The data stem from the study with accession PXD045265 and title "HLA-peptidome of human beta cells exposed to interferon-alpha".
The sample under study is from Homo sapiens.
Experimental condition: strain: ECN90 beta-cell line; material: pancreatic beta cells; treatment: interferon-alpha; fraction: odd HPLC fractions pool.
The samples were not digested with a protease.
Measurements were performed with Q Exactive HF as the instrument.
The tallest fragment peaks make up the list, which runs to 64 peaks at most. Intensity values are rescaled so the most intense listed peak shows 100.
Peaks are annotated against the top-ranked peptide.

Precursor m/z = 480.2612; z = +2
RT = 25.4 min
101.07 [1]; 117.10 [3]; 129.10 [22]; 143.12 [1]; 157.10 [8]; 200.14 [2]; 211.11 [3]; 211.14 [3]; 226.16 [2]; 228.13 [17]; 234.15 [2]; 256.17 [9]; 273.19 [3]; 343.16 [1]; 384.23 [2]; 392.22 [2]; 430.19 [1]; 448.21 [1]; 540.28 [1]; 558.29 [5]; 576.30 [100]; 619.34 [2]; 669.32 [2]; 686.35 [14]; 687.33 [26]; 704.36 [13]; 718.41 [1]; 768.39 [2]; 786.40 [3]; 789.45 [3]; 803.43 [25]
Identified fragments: 101.07 [imm. Q], 129.10 [a2], 157.10 [b2], 200.14 [VQ-CO internal], 228.13 [VQ internal], 234.15 [y2], 256.17 [b3], 343.16 [PSGT internal], 384.23 [b4], 392.22 [y4], 430.19 [PSGTS internal], 558.29 [y6-H2O], 576.30 [y6], 686.35 [y7-H2O], 687.33 [y7-NH3], 704.36 [y7], 786.40 [y8-NH3], 803.43 [y8]
Candidate: GVVQPSGTSK
Confidence: secure, 99%
Elemental formula: C40H70N12O15 | Theoretical neutral mass: 958.5084 Da | Intensity explained: 90% | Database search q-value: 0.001 | Organism: Homo sapiens | Measured neutral mass: 958.508 Da | Residues whose order the peaks leave open: G1-V2, P5-S6, G7-T8, S9-K10